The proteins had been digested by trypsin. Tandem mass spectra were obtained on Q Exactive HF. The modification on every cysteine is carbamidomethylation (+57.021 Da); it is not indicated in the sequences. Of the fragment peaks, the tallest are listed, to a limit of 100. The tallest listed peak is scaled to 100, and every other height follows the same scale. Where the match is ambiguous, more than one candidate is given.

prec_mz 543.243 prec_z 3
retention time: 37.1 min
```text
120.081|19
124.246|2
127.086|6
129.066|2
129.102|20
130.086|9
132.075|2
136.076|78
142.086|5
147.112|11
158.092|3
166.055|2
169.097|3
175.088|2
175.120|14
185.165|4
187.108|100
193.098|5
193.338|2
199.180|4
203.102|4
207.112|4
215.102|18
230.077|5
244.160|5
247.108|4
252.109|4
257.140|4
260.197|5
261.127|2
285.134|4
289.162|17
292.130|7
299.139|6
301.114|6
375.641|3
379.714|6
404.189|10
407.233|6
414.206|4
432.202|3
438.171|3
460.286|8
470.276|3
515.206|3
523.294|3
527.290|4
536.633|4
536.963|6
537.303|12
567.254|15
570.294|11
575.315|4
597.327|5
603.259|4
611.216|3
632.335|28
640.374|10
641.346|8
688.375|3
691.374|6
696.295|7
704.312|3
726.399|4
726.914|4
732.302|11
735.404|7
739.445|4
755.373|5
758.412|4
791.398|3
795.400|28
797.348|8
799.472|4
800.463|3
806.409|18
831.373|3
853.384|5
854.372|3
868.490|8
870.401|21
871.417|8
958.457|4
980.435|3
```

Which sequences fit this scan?
FFHNGEVTEYDGGR, probability 99%

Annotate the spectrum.
120.081: Imm-F; 136.076: Imm-Y; 158.092: y1-NH3; 175.120: y1; 230.077: int(DGG); 289.162: y3; 301.114: int(NGE); 404.189: y4; 432.202: b3; 438.171: int(HNGE); 567.254: y5; 603.259: b5; 696.295: y6; 704.312: a6; 732.302: b6; 797.348: y7; 831.373: b7
Another precursor seems to contribute: DVDNAYM[Oxidation]IK (2+), giving 147.112: y1; 215.102: b2; 260.197: y2; 407.233: y3; 515.206: b5; 570.294: y4; 755.373: y6; 870.401: y7